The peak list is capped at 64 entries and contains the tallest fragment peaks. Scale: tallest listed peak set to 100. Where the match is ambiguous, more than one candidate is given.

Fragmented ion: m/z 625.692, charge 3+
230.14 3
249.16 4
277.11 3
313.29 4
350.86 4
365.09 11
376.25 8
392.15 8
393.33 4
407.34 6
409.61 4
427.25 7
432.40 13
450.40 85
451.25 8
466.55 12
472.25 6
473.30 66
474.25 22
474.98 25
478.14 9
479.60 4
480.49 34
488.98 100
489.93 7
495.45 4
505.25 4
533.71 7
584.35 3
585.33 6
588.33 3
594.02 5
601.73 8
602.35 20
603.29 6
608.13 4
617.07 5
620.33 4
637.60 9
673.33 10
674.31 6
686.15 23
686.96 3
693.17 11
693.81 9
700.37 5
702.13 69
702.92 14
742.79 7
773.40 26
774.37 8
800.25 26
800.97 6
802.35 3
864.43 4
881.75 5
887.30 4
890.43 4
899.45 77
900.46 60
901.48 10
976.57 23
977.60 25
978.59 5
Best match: IYDLNK[+229.1629]PEAEPK[+229.1629]
Reliability: 99%
Modifications: a TMT 6/10/11-plex tag on K6 and a TMT 6/10/11-plex tag on K12; Theoretical neutral mass: 1874.0555 Da; Share of listed intensity explained: 59%; Cleavages seen: 9 of 11; Protein match: Serine-threonine kinase receptor-associated protein (STRAP, Q9Y3F4); Position in protein: 126-137; Organism: Homo sapiens; Residues the ladder does not order: I1-Y2, N5-K6
Labelled peaks: 249.16 [a(2)], 277.11 [b(2)], 376.25 [y(1)], 392.15 [b(3)], 450.40 [y(6)(2+)], 473.30 [y(2)], 474.25 [y(2) 13C], 488.98 [b(6)(2+)], 505.25 [b(4)], 584.35 [y(3)-18], 585.33 [y(3)-17], 602.35 [y(3)], 603.29 [y(3) 13C], 637.60 [b(9)(2+)], 673.33 [y(4)], 674.31 [y(4) 13C], 686.15 [y(8)(2+)], 702.13 [b(10)(2+)], 800.25 [y(10)(2+)], 802.35 [y(5)], 899.45 [y(6)], 976.57 [b(6)]

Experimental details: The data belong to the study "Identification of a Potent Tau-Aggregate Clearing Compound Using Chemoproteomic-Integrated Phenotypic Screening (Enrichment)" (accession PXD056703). The biological source of the sample is Homo sapiens. Chemoproteomic target identification for a tau-aggregate clearing compound: SH-SY5Y cells were treated with photoaffinity/alkyne probe compounds with or without excess competitor compound, and probe-labelled proteins were enriched and quantified by TMT multiplexing. The study aims to find the protein targets (e.g. ER thioredoxin-domain proteins) that mediate tau aggregate clearance. Sample conditions: strain: SH-SY5Y; material: cell lysate; extract: streptavidin enrichment of probe-labelled proteins. Proteolysis was carried out with trypsin. Setup: Orbitrap Fusion Lumos, CID. MS2 resolution: low (0.5 m/z tolerance).